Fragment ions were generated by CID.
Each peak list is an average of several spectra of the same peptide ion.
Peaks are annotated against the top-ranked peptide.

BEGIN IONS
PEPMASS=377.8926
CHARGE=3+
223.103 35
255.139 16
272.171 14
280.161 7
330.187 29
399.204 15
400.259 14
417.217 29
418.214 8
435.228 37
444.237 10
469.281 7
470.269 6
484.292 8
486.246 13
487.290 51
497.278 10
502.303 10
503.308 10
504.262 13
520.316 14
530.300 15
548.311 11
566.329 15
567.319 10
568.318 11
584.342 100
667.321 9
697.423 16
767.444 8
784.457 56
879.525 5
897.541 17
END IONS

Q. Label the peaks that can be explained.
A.
255.139  y(2)-NH3
272.171  y(2)
330.187  b(3)-H2O
400.259  y(3)
417.217  b(4)-H2O
418.214  b(4)-H2O isotope
435.228  b(4)
469.281  y(4)-H2O
470.269  y(4)-NH3
487.290  y(4)
520.316  a(5)
530.300  b(5)-H2O
548.311  b(5)
566.329  y(5)-H2O
567.319  y(5)-NH3
584.342  y(5)
697.423  y(6)
784.457  y(7)
879.525  y(8)-H2O
897.541  y(8)

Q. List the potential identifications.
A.
1. HPLSLPSKPR | 99%

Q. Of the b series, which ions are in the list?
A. b4 and b5.

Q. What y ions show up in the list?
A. y2, y3, y4, y5, y6, y7 and y8.